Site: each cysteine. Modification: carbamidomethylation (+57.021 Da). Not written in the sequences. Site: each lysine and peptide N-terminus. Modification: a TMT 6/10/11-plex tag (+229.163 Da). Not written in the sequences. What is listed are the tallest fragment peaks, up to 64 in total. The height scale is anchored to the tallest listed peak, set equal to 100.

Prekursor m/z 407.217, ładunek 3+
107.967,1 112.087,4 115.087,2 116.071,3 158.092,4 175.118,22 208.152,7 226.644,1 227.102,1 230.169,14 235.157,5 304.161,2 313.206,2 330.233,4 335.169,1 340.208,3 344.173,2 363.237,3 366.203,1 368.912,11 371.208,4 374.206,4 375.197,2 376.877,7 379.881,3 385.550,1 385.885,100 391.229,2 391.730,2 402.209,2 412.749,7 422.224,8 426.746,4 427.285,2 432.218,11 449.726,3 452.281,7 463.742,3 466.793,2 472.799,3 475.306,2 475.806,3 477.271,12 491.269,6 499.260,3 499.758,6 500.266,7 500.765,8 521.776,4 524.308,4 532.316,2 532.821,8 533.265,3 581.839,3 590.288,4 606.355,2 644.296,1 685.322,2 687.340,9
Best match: M[Oxidation]RPGTGAER
Confidence: near certain
PTMs: oxidation on M1
Cleavages seen: 8 of 8
Protein's organism: Mus musculus
Measured neutral mass: 1218.629 Da
Order not fixed by the main ion series: none
Assigned peaks: imm(R-NH3) 112.087, y1-NH3 158.092, y1 175.118, whole tag 230.169, y2 304.161, y7-H2O^2 335.169, y7^2 344.173, y3 375.197, p-CH4SO^3 385.885, y8^2 422.224, y4 432.218, y5 533.265, y6 590.288, y7 687.340

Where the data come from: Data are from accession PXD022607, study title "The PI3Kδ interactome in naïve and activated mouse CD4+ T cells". This one is from Mus musculus. Experimental condition: material: CD4+ T cell blasts; extract: streptavidin affinity purification; mixed: p110δ-AviTag vs control pull-down, unstimulated vs TCR-stimulated. The protease used was trypsin. MS2 spectra: HCD, acquired on Q Exactive Plus.